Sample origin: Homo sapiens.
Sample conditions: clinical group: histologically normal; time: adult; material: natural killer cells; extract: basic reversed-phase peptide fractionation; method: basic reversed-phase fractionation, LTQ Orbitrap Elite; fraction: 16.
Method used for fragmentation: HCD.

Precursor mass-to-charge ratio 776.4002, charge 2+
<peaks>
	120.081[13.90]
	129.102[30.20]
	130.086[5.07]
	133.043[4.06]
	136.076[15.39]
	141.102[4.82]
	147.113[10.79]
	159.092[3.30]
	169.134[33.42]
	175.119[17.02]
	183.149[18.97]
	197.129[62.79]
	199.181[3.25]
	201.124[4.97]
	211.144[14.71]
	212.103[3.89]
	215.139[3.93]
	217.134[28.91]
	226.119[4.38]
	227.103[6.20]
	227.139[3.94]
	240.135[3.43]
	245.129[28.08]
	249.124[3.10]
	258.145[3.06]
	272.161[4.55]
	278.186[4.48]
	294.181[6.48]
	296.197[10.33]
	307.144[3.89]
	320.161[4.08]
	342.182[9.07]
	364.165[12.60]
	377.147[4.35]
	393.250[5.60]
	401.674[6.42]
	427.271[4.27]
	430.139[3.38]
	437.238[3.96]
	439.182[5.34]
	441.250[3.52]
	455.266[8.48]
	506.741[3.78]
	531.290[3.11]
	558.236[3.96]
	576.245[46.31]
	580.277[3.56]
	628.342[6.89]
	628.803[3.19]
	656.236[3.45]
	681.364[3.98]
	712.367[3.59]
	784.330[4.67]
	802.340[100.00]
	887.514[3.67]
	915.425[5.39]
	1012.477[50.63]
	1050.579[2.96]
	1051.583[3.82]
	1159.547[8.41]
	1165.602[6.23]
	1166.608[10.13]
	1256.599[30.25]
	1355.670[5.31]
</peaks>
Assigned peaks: imm(F) at 120.081 | y1-H2O at 129.102 | y1-NH3 at 130.086 | imm(C(cam)) at 133.043 | y1 at 147.113 | a2 at 169.134 | PI-CO internal at 183.149 | b2 at 197.129 | PI internal at 211.144 | PF-CO internal at 217.134 | PE internal at 227.103 | PF internal at 245.129 | b3-H2O at 278.186 | PVP internal at 294.181 | b3 at 296.197 | y2 at 307.144 | PFP internal at 342.182 | y3 at 364.165 | b4 at 393.250 | y7++ at 401.674 | PDGC(cam) internal at 430.139 | PIPE internal at 437.238 | PEPD internal at 439.182 | PVPF internal at 441.250 | PFPI internal at 455.266 | y9++ at 506.741 | y5-H2O at 558.236 | y5 at 576.245 | y10++ at 580.277 | y11++ at 628.803 | PEPDGC(cam) internal at 656.236 | PFPIPE internal at 681.364 | y7-H2O at 784.330 | y7 at 802.340 | y8 at 915.425 | y9 at 1012.477 | y10 at 1159.547 | y11 at 1256.599 | y12 at 1355.670
Plausible peptides:
1. VPVPFPIPEPDGC(cam)K (prob. 99%)
Modifications: carbamidomethylation on C13
Elemental formula: C72H110N16O20S
Precursor mass error: +3.6 ppm
Share of listed intensity explained: 82%
Bond coverage: 10 of 13